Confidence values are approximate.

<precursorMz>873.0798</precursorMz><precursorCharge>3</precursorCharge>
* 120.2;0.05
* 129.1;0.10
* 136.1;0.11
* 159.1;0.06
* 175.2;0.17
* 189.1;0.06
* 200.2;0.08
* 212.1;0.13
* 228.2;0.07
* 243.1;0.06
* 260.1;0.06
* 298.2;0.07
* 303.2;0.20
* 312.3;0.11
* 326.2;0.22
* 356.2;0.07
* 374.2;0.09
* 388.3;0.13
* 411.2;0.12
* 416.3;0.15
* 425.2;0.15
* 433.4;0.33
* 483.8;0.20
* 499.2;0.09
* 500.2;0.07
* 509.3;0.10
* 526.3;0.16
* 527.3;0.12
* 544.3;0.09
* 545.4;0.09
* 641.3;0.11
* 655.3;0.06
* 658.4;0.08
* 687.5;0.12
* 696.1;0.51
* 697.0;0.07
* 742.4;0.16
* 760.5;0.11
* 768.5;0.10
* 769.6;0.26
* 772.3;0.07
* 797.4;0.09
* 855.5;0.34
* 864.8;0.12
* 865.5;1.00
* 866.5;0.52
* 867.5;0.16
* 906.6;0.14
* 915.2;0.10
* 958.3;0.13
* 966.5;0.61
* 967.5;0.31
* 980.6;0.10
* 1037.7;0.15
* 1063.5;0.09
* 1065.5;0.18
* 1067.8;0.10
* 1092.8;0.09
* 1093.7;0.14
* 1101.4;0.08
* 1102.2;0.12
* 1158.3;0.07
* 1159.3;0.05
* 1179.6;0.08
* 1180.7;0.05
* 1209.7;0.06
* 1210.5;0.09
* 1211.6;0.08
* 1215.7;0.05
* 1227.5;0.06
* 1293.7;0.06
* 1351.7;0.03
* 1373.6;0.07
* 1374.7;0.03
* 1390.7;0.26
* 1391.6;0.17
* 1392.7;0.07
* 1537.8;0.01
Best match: TSNLQNMQYFPNNVTPNQDVHR
Conf.: near certain
Also possible: none in contention
Formula: C111H169N35O37S
Calculated monoisotopic mass: 2616.2139 Da
Explained intensity: 68%
Cleavages seen: 18 of 21
Protein: Methylcytosine dioxygenase TET2 (Tet2, Q4JK59)
Protein positions: 807-828
Organism: Mus musculus
Measured neutral mass: 2616.218 Da
Peak labels: 120.2 is imm(F), 136.1 is imm(Y), 175.2 is y(1), 189.1 is b(2), 303.2 is b(3), 312.3 is y(2), 388.3 is a(4), 411.2 is y(3), 416.3 is b(4), 433.4 is y(7)^2, 483.8 is y(8)^2, 509.3 is y(4)-NH3, 526.3 is y(4), 544.3 is b(5), 641.3 is b(6)-NH3, 658.4 is b(6), 696.1 is y(12)^2, 760.5 is y(13)-H2O^2, 768.5 is y(6), 769.6 is y(13)^2, 772.3 is b(7)-NH3, 865.5 is y(7), 866.5 is y(7) iso1, 915.2 is y(15)^2, 966.5 is y(8), 967.5 is y(8) iso1, 980.6 is y(16)^2, 1037.7 is y(17)^2 or b(18)-H2O^2, 1063.5 is b(9)-NH3, 1065.5 is y(9), 1101.4 is y(18)^2, 1158.3 is y(19)^2, 1179.6 is y(10), 1180.7 is y(10) iso1, 1209.7 is b(10)-H2O, 1210.5 is b(10)-NH3, 1211.6 is b(10)-NH3 iso1, 1227.5 is b(10), 1293.7 is y(11), 1373.6 is y(12)-NH3, 1374.7 is y(12)-NH3 iso1, 1390.7 is y(12), 1391.6 is y(12) iso1, 1537.8 is y(13)

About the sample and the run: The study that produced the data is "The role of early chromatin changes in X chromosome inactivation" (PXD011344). In terms of species, the sample is from Mus musculus. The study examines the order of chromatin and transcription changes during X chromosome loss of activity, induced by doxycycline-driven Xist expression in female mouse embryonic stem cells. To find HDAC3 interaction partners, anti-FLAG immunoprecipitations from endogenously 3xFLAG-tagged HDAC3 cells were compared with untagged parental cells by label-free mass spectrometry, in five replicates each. The sample: strain: TX1072 female embryonic stem cell line or derived clone; material: embryonic stem cell nuclear extract; extract: anti-FLAG immunoprecipitation, on-bead digest. Protease: trypsin. Measured on Orbitrap Fusion (HCD). Expect fragment mass errors of up to 0.5 m/z.